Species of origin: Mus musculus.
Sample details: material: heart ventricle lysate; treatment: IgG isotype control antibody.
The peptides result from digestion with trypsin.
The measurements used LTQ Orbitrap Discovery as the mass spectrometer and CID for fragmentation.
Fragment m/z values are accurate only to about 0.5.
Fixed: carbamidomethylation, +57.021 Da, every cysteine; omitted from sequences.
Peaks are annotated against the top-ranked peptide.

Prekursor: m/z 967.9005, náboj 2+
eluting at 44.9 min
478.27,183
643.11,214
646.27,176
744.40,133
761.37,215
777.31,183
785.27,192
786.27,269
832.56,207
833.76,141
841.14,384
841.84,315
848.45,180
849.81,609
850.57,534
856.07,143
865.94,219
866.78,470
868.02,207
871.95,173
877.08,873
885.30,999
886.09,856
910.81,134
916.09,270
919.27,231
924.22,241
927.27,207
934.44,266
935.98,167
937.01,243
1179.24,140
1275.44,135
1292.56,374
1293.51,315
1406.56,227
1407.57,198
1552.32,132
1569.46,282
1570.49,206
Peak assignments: {"643.11": "y5", "646.27": "b6", "744.40": "b7-NH3", "761.37": "b7", "848.45": "b8", "916.09": "y7", "1179.24": "b11", "1275.44": "b12-NH3", "1292.56": "b12", "1293.51": "b12 M+1", "1406.56": "b13", "1407.57": "b13 M+1", "1569.46": "b14", "1570.49": "b14 M+1"}
Top candidate: LM[Oxidation]AGQEDSNGCINYEAF (near certain)
Theoretical neutral mass: 1933.7822 Da; Mass error: +2.2 ppm; Share of listed intensity explained: 26%; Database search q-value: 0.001; Source protein: Myosin light chain 3 (Myl3, P09542); Protein positions: 181-197; Taxon: Mus musculus; Specificity: one end was not made by the enzyme